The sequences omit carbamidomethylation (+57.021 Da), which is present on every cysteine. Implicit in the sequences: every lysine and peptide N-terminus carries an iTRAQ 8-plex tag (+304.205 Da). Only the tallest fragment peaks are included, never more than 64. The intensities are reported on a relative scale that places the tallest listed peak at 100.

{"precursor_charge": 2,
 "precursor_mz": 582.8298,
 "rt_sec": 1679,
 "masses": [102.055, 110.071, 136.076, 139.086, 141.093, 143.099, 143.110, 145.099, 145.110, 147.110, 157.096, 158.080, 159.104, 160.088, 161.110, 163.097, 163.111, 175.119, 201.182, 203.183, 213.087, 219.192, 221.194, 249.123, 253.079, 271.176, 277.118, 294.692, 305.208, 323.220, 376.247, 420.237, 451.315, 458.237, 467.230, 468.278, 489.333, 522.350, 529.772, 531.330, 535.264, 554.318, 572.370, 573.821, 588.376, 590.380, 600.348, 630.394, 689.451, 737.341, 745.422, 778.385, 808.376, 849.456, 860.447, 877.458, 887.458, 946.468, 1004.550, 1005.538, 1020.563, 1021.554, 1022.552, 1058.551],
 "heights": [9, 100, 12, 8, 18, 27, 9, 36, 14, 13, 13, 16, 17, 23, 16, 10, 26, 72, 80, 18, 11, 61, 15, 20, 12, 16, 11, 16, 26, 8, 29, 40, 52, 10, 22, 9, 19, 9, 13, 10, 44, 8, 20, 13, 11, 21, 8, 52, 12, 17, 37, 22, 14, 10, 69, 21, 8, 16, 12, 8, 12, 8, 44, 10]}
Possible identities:
#1 DDVSGVIR, confident, 99%
Formula: C42[13C]7H85N14[15N]O17 | Monoisotopic mass: 1163.6453 Da | Precursor mass error: -0.2 ppm | Source protein: C2H2-type domain-containing protein (C7M84_025457, A0A423TY54) | Organism: Penaeus vannamei | Neutral mass: 1163.645 Da
Peak identities: 175.119 [y1] | 271.176 [y2-NH3] | 420.237 [b1] | 531.330 [y5] | 535.264 [b2] | 573.821 [p-H2O++] | 630.394 [y6] | 745.422 [y7] | 778.385 [b5] | 877.458 [b6]

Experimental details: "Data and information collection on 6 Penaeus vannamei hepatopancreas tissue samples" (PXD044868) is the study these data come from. The sample was sourced from Penaeus vannamei. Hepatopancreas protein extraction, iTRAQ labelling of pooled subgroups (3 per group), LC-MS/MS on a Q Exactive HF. Experimental condition: material: hepatopancreas; treatment: white spot syndrome virus infection; time: 12 h post infection. The sample was digested using trypsin. Instrument used: Q Exactive HF.